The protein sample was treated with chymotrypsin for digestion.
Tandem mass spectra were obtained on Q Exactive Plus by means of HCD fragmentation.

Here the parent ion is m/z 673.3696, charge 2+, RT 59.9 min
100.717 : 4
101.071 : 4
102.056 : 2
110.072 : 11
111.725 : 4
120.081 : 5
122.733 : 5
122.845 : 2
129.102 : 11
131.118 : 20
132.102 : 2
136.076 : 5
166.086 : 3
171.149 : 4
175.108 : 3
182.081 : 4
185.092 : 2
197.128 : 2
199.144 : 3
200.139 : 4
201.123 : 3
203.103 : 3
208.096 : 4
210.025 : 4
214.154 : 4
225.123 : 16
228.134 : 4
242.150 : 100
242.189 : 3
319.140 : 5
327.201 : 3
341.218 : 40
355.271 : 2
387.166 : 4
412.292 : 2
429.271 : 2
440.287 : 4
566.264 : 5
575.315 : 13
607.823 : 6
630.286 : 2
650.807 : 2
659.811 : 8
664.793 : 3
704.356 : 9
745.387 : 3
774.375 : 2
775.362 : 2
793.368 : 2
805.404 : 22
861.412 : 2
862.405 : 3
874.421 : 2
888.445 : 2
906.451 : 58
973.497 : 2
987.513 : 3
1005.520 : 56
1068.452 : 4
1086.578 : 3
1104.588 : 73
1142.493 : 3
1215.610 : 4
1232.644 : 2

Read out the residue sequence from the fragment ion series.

The precursor ion at m/z 673.3696 carries charge 2+, so its neutral mass is 1344.725 Da.

The y series goes from the C-terminus, and its starting value is water plus a proton (19.018):
y1 132.102: +113.084 = L/I
y(n) 575.315: +443.213 = a gap of unknown composition
y(n) 704.356: +129.041 = E
y(n) 805.404: +101.048 = T
y(n) 906.451: +101.047 = T
y(n) 1005.520: +99.069 = V
y(n) 1104.588: +99.068 = V
y(n) 1232.644: +128.056 = Q
Between the last y ion and the whole peptide (MH+): 113.09 = L/I

We read the b series from the N-terminus, starting from a proton (1.007):
b2 242.150: +241.143 = perhaps L/I + Q (order unknown)
b3 341.218: +99.068 = V
b4 440.287: +99.069 = V

These steps get as far as LQVVTTE[443.213]L, leaving the gaps open. Each L may be isoleucine.

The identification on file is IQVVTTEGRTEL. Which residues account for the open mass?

443.213: GRTE, 443.213 by calculation
The peptide's calculated mass is 1344.725 Da.

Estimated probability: 99%
Peaks accounted for: 101.07: immonium Q; 102.06: immonium E; 132.10: y1; 171.15: int. VV-CO; 175.11: int. TT-CO; 185.09: int. TT-H2O; 199.14: int. VV; 200.14: int. QV-CO; 201.12: int. VT; 203.10: int. TT; 214.15: a2; 225.12: b2-NH3; 228.13: int. QV; 242.15: b2; 327.20: int. QVV; 341.22: b3; 412.29: a4; 440.29: b4; 575.32: y5; 607.82: b11++; 704.36: y6; 805.40: y7; 888.45: y8-H2O; 906.45: y8; 987.51: y9-H2O; 1005.52: y9; 1086.58: y10-H2O; 1104.59: y10; 1215.61: y11-NH3; 1232.64: y11